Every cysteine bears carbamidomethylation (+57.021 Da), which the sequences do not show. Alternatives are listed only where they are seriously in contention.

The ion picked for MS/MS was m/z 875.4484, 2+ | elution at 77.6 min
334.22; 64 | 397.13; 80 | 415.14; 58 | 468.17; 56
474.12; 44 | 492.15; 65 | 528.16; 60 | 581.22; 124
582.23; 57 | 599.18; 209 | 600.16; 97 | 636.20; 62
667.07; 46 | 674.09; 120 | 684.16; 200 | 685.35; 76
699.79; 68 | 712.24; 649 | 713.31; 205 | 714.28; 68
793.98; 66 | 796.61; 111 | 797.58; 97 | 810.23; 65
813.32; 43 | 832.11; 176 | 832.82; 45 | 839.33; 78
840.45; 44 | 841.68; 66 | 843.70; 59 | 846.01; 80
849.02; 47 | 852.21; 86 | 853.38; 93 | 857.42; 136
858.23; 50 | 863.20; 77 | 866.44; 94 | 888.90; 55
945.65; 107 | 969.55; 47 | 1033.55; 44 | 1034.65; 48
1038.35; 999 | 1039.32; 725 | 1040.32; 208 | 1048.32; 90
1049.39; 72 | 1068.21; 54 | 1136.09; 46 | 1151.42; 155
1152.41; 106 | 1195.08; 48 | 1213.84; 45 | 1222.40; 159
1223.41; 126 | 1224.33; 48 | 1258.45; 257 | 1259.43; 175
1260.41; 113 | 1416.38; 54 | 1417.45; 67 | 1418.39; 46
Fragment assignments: [(1038.35, "y_10"), (1151.42, "y_11"), (1222.40, "y_12"), (415.14, "b_3"), (528.16, "b_4"), (599.18, "b_5"), (712.24, "b_6"), (1417.45, "b_13"), (397.13, "b_3-H2O"), (581.22, "b_5-H2O"), (866.44, "p-H2O++"), (582.23, "b_5-H2O 13C"), (600.16, "b_5 13C"), (713.31, "b_6 13C"), (1039.32, "y_10 13C"), (1152.41, "y_11 13C"), (1223.41, "y_12 13C"), (1418.39, "b_13 13C")]
Candidates:
  MPWLAIPFSDSATVSK: 0.90
Precursor error: +0.9 ppm
Matched intensity: 51%
Measured neutral mass: 1748.882 Da
Order taken from the database: M1-W3, P7-T13, V14-K16

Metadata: Enzymatic digestion was performed using trypsin. Spectra were acquired by CID fragmentation. Fragments were measured at unit resolution, so match them within 0.5 m/z.